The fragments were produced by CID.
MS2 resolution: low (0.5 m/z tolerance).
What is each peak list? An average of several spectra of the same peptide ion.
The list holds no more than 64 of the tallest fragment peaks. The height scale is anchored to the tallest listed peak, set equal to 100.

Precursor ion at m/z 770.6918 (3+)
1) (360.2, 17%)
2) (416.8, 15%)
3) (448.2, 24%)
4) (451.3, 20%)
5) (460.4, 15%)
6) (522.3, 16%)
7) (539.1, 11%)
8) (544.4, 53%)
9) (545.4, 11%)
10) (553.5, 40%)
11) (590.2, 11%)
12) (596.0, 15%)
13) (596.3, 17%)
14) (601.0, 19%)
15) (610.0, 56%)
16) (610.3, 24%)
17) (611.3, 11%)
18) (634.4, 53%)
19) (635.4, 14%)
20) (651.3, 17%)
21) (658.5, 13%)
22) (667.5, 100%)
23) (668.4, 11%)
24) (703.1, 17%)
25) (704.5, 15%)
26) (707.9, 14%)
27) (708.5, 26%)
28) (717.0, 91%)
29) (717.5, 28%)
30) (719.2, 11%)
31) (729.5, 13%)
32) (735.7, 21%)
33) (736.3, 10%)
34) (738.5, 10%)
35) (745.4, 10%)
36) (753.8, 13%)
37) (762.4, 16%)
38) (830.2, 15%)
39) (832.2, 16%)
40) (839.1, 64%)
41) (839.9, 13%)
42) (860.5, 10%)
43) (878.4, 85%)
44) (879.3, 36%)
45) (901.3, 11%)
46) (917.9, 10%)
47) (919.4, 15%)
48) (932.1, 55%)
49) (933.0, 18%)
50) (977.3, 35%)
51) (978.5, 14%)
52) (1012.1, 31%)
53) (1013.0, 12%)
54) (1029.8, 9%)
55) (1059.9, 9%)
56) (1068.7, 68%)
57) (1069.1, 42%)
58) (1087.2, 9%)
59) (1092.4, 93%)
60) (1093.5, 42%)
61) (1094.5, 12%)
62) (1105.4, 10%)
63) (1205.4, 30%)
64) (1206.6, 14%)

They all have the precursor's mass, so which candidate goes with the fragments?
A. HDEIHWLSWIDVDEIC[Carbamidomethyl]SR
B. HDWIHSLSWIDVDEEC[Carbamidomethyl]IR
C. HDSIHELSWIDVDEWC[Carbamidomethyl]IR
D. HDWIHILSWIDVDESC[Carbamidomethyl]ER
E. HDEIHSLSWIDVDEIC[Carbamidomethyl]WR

C, that is, HDSIHELSWIDVDEWC[Carbamidomethyl]IR. Matches (b and y ions) = 7 for A, 9 for B, 25 for C, 5 for D and 21 for E.

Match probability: 99%
Labelled peaks:
  360.2 b6^2
  416.8 b7^2
  448.2 y3
  460.4 b8^2
  544.4 b9-H2O^2
  553.5 b9^2
  590.2 b5
  610.0 b10^2
  634.4 y4
  635.4 y4 iso1
  658.5 b11-H2O^2
  667.5 b11^2
  707.9 b12-H2O^2
  717.0 b12^2
  719.2 b6
  832.2 b7
  839.1 b14^2
  878.4 y6
  879.3 y6 iso1
  901.3 b8-H2O
  919.4 b8
  932.1 b15^2
  977.3 y7
  1012.1 b16^2
  1029.8 y16^2
  1068.7 b17^2
  1087.2 y17^2
  1092.4 y8
  1093.5 y8 iso1
  1105.4 b9
  1205.4 y9
  1206.6 y9 iso1